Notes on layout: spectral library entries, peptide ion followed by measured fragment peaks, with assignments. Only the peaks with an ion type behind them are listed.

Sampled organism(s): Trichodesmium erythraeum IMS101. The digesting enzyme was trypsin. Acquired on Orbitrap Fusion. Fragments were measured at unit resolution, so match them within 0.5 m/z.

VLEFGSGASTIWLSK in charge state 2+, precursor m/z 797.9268
pk 185.08 999 [a2], pk 213.15 956 [b2], pk 234.09 320 [y2],
pk 342.12 507 [b3], pk 533.22 789 [y4], pk 646.19 325 [y5],
pk 730.42 291 [y6-NH3], pk 834.31 315 [y7], pk 1106.48 294 [y11]
P(correct): 99%

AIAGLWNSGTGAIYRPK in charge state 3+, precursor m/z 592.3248
pk 129.03 77 [y1-H2O], pk 136.02 87 [immonium Y], pk 157.08 999 [a2],
pk 158.96 500 [immonium W], pk 185.06 456 [b2], pk 256.02 77 [b3],
pk 313.15 127 [b4], pk 398.08 92 [b8-H2O++], pk 400.17 213 [y3],
pk 525.18 108 [y10++], pk 563.28 387 [y4], pk 564.26 90 [y4 13C],
pk 675.77 131 [y12++], pk 676.31 298 [y5], pk 747.34 162 [y6],
pk 760.25 104 [y14++], pk 795.80 89 [y15++], pk 804.37 480 [y7],
pk 805.44 124 [y7 13C], pk 905.39 208 [y8], pk 962.43 462 [y9],
pk 963.45 175 [y9 13C], pk 1049.41 519 [y10], pk 1050.48 308 [y10 13C],
pk 1145.52 93 [y11-H2O], pk 1146.50 189 [y11-NH3], pk 1147.50 126 [y11-NH3 13C],
pk 1163.52 432 [y11], pk 1164.50 304 [y11 13C]
P(correct): 99%